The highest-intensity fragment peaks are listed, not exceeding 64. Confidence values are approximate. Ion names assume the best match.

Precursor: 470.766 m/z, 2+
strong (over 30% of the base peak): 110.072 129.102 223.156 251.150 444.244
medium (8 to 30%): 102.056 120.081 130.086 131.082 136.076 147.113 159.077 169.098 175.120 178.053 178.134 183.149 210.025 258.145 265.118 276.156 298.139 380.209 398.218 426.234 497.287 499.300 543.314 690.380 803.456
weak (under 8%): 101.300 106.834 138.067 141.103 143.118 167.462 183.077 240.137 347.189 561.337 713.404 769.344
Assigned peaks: 147.113 is y1; 276.156 is y2; 347.189 is y3; 444.244 is y4; 543.314 is y5; 690.380 is y6; 251.150 is b2; 398.218 is b3; 497.287 is b4; 129.102 is y1-H2O; 130.086 is y1-NH3; 258.145 is y2-H2O; 426.234 is y4-H2O; 380.209 is b3-H2O; 223.156 is a2; 141.103 is int PA-CO; 169.098 is int PA; 298.139 is int PAE; 102.056 is E immonium; 110.072 is H immonium; 120.081 is F immonium
Call: HLFVPAEK
ID confidence: secure, 99%
Could also be: none close
Mods: none
Elemental formula: C45H69N11O11
Theoretical neutral mass: 939.5178 Da
Share of listed intensity explained: 73%
Bond coverage: 6 of 7
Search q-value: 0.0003

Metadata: The digestion used trypsin. Mass spectrometer Q Exactive, fragmentation HCD.